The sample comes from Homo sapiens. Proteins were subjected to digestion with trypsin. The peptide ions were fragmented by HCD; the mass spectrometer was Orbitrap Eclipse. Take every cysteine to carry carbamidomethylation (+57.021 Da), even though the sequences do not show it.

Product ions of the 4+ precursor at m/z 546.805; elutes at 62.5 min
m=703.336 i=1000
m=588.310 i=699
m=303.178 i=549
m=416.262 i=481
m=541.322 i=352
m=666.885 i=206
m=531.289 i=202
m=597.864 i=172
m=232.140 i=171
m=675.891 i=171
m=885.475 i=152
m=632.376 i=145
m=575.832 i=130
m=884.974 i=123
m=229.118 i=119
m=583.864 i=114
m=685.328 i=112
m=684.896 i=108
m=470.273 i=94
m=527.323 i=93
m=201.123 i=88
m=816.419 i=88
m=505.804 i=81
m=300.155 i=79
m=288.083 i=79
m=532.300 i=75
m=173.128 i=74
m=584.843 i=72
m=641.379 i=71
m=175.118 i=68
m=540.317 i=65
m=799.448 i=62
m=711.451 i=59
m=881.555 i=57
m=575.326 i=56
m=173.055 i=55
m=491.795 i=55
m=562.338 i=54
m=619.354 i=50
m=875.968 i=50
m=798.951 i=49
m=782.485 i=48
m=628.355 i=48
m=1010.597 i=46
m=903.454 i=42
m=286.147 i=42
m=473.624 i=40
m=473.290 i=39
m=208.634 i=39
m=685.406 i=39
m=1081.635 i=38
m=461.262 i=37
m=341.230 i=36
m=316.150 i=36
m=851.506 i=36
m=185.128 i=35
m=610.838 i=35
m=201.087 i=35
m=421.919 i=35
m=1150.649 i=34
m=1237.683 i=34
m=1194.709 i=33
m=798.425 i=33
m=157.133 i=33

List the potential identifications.
* RAIEKLAVEALSSLDGDLAGR: near certain

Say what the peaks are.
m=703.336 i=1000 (y7)
m=588.310 i=699 (y6)
m=303.178 i=549 (y3)
m=416.262 i=481 (y4)
m=541.322 i=352 (b10^2)
m=666.885 i=206 (?)
m=531.289 i=202 (y5)
m=597.864 i=172 (b11^2)
m=232.140 i=171 (y2)
m=675.891 i=171 (b13-18^2)
m=885.475 i=152 (b17^2+i)
m=632.376 i=145 (b12-18^2)
m=575.832 i=130 (?)
m=884.974 i=123 (b17^2)
m=229.118 i=119 (internal VE)
m=583.864 i=114 (?)
m=685.328 i=112 (y7-18)
m=684.896 i=108 (b13^2)
m=470.273 i=94 (b4)
m=527.323 i=93 (?)
m=201.123 i=88 (internal LS)
m=816.419 i=88 (y8)
m=505.804 i=81 (b9^2)
m=300.155 i=79 (internal AVE)
m=288.083 i=79 (internal DGD)
m=532.300 i=75 (?)
m=173.128 i=74 (internal LS-28)
m=584.843 i=72 (?)
m=641.379 i=71 (b12^2)
m=175.118 i=68 (y1)
m=540.317 i=65 (?)
m=799.448 i=62 (b15^2+i)
m=711.451 i=59 (b6)
m=881.555 i=57 (b8)
m=575.326 i=56 (?)
m=173.055 i=55 (internal DG)
m=491.795 i=55 (?)
m=562.338 i=54 (?)
m=619.354 i=50 (?)
m=875.968 i=50 (b17-18^2)
m=798.951 i=49 (b15^2)
m=782.485 i=48 (b7)
m=628.355 i=48 (?)
m=1010.597 i=46 (b9)
m=903.454 i=42 (y9)
m=286.147 i=42 (y3-17)
m=473.624 i=40 (?)
m=473.290 i=39 (?)
m=208.634 i=39 (y4^2)
m=685.406 i=39 (?)
m=1081.635 i=38 (b10)
m=461.262 i=37 (?)
m=341.230 i=36 (b3)
m=316.150 i=36 (internal SLD)
m=851.506 i=36 (?)
m=185.128 i=35 (internal AI)
m=610.838 i=35 (?)
m=201.087 i=35 (internal EA)
m=421.919 i=35 (?)
m=1150.649 i=34 (?)
m=1237.683 i=34 (?)
m=1194.709 i=33 (b11)
m=798.425 i=33 (?)
m=157.133 i=33 (internal AI-28)

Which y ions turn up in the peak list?
y1, y2, y3, y4, y5, y6, y7, y8 and y9.